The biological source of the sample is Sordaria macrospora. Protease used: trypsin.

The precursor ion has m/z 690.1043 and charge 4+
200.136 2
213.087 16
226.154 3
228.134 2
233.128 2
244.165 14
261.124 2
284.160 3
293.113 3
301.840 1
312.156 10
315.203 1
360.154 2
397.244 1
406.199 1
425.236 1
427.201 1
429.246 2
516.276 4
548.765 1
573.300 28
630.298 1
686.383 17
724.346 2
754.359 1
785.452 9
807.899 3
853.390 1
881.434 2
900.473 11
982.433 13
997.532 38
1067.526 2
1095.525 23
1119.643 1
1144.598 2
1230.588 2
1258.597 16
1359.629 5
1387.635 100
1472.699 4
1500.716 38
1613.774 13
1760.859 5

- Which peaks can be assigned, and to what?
  244.17 = y2; 315.20 = y3; 429.25 = y5; 516.28 = y6; 573.30 = y7; 686.38 = y8; 785.45 = y9; 900.47 = y10; 997.53 = y11; 1144.60 = y12; 724.35 = b6; 853.39 = b7; 427.20 = b7++; 982.43 = b8; 1095.53 = b9; 1258.60 = b10; 1387.64 = b11; 1500.72 = b12; 1613.77 = b13; 1760.86 = b14; 226.15 = y2-H2O; 1067.53 = a9; 1230.59 = a10; 1359.63 = a11; 213.09 = internal-PD; 293.11 = internal-YE; 312.16 = internal-PDV; 360.15 = internal-FPD; 406.20 = internal-ELY; 425.24 = internal-PDVI

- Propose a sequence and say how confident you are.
  GRPFEHEELYEILFPDVIGSGGAPK (prob. 99%)

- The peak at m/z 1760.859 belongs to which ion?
  Ion: b14. m/z: 1760.859. Corresponds to the first 14 residues (GRPFEHEELYEILF), charge 1+.

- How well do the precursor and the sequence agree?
  m/z calculated: 690.1025. Resulting error: +2.6 ppm.